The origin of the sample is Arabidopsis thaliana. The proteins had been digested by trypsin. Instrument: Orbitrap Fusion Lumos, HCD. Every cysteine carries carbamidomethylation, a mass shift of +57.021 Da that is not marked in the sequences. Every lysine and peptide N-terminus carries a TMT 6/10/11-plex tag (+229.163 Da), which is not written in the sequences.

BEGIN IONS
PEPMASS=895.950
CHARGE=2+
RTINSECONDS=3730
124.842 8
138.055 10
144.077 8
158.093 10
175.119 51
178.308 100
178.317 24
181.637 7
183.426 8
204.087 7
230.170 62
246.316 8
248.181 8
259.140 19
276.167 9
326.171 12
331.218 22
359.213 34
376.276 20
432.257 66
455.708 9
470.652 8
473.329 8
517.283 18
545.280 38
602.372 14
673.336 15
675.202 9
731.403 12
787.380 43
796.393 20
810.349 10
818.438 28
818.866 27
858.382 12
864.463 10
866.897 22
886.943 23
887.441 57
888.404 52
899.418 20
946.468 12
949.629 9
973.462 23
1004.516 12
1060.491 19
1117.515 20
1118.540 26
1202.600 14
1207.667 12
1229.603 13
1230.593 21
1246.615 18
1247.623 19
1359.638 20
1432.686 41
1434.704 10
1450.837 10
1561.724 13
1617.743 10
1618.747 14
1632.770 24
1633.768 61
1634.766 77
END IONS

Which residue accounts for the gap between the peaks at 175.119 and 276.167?
It works out to 101.048, which fits threonine (T) (residue mass 101.048).

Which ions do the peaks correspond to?
y1-NH3 (158.093) | y1 (175.119) | intact tag (230.170) | y2-NH3 (259.140) | y2 (276.167) | a1 (331.218) | b1 (359.213) | y4 (432.257) | a3 (517.283) | b3 (545.280) | b4 (673.336) | y7 (731.403) | b5 (787.380) | y8 (818.438) | precursor-H2O++ (886.943) | precursor-NH3++ (887.441) | b6 (973.462) | y9 (1004.516) | b7 (1060.491) | b8 (1117.515) | a9 (1202.600) | y11-NH3 (1229.603) | b9 (1230.593) | y11 (1246.615) | y11 13C (1247.623) | b10 (1359.638) | y13 (1432.686)

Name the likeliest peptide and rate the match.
{"EGEQNWSGLEGVTR": 0.99}

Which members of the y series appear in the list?
y1, y2, y4, y7, y8, y9, y11 and y13.